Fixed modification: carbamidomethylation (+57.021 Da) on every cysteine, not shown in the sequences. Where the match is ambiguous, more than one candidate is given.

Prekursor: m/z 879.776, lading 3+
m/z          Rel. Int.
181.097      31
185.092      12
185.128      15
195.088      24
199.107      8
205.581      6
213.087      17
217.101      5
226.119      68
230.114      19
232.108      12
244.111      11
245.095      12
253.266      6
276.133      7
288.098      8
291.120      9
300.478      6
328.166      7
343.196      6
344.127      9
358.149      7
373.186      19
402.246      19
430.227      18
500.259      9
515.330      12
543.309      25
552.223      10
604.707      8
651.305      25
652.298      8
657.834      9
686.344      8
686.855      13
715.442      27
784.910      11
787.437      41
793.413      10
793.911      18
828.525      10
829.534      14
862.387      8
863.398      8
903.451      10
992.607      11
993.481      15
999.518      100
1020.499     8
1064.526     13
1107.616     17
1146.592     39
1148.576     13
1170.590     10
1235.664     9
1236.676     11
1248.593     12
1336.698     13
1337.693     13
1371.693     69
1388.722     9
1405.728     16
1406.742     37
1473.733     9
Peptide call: GHNGWVTQIATTPQFPDMILSASR(+10) - secure, 99%
Monoisotopic mass: 2636.3045 Da; Backbone bonds with an ion: 13 of 23; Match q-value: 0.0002; Protein match: Small ribosomal subunit protein RACK1 (RACK1, P63244); Order not shown by the fragments: G1-H2, N3-W5, T7-I9, P13-Q14, P16-D17, M18-I19, A22-S23
Ions assigned: 181.097: TP-H2O internal, 185.092: PD-CO internal, 185.128: y1, 195.088: b2, 199.107: TP internal, 213.087: PD internal, 226.119: PQ internal, 230.114: TQ internal, 276.133: QF internal, 291.120: b3-H2O, 343.196: y3, 344.127: PDM internal, 358.149: NGW internal, 373.186: PQF internal, 430.227: y4, 500.259: y9++, 543.309: y5, 552.223: b5, 651.305: b6, 686.344: y12++, 787.437: y7, 862.387: b8-H2O, 863.398: b8-H2O isotope, 993.481: b9, 999.518: y9, 1064.526: b10, 1146.592: y10, 1248.593: b12-H2O, 1371.693: y12, 1473.733: b14-H2O

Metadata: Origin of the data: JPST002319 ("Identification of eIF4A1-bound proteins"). This sample is of Homo sapiens origin. Sample conditions: strain: HEK293; material: cells; extract: streptavidin pulldown; silac mix: light naive cells vs heavy SBP-tagged eIF4A1-expressing cells. Digestion enzyme: trypsin. The spectra were recorded on Q Exactive.